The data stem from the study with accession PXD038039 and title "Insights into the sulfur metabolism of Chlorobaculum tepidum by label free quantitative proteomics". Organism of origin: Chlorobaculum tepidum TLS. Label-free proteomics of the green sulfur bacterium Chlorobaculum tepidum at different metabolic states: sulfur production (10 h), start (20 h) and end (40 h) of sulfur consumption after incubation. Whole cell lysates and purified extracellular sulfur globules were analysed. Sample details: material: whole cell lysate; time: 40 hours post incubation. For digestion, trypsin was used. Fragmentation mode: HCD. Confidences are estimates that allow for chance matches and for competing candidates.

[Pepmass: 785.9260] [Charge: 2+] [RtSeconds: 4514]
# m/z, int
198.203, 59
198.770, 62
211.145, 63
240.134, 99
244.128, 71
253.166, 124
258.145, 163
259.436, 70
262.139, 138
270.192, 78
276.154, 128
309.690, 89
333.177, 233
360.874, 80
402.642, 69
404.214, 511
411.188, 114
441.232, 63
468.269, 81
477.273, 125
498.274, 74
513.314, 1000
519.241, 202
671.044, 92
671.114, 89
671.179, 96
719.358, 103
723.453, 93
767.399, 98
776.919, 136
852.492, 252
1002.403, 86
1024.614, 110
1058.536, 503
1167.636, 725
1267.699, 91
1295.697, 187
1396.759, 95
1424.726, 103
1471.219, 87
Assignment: LRKDPLETVDAGEK
Chance of being right: 99%
Elemental formula: C67H115N19O24
Calculated monoisotopic mass: 1569.8362 Da
Precursor error: +0.8 ppm
Share of listed intensity explained: 76%
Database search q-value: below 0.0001
Protein match: Magnesium-chelatase 38 kDa subunit (bchI, Q93SW1)
Taxon: Chlorobaculum tepidum
Residues whose order the peaks leave open: L1-R2, K3-D4, P5-L6
Marked peaks: {"276.154": "y2", "333.177": "y3", "404.214": "y4", "519.241": "y5", "719.358": "y7", "1058.536": "y10", "270.192": "b2", "513.314": "b4", "723.453": "b6", "852.492": "b7", "477.273": "b8^2+", "1167.636": "b10", "1295.697": "b12", "1424.726": "b13", "258.145": "y2-H2O", "253.166": "b2-NH3", "468.269": "b8-H2O^2+", "1267.699": "a12", "776.919": "precursor-H2O^2+", "211.145": "internal PL", "244.128": "internal KD", "441.232": "internal PLET"}